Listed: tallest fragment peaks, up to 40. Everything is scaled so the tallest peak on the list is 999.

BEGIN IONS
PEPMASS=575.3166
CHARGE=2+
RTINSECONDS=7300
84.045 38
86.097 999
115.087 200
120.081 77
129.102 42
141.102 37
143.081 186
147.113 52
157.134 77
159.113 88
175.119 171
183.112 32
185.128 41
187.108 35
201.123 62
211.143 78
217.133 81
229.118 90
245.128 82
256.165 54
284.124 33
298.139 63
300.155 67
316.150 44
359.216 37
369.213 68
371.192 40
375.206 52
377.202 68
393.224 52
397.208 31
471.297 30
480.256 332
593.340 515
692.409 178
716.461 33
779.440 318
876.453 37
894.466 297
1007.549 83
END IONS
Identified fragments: 86.097: Imm-L/I | 115.087: a2 | 120.081: Imm-F | 143.081: b2 | 157.134: internal-AL-28 | 159.113: internal-SV-28 | 175.119: y1 | 183.112: internal-LS-18 | 185.128: internal-AL | 187.108: internal-SV | 201.123: internal-LS | 229.118: internal-LD | 256.165: b3 | 298.139: internal-LDS-18 | 300.155: internal-ALD | 316.150: internal-LDS | 371.192: b4 | 393.224: y3 | 480.256: y4 | 593.340: y5 | 692.409: y6 | 779.440: y7 | 876.453: y8-18 | 894.466: y8 | 1007.549: y9
Call: AALDSVLSAFR [99%]
Modified residues: none; Elemental formula: C51H84N14O16; Calculated monoisotopic mass: 1148.6190 Da; Error: -0.3 ppm; Intensity explained: 84%; Bonds covered: 8 of 10; Source protein: Probable D-lactate dehydrogenase, mitochondrial (ldhd, A0A8C4EIQ6); Protein positions: 35-45; Protein's organism: Dicentrarchus labrax; Measured neutral mass: 1148.619 Da

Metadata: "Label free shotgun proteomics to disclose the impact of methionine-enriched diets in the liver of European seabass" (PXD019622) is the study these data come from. Species sampled: Dicentrarchus labrax. Proteins were cut into peptides with trypsin. Spectra from Q Exactive.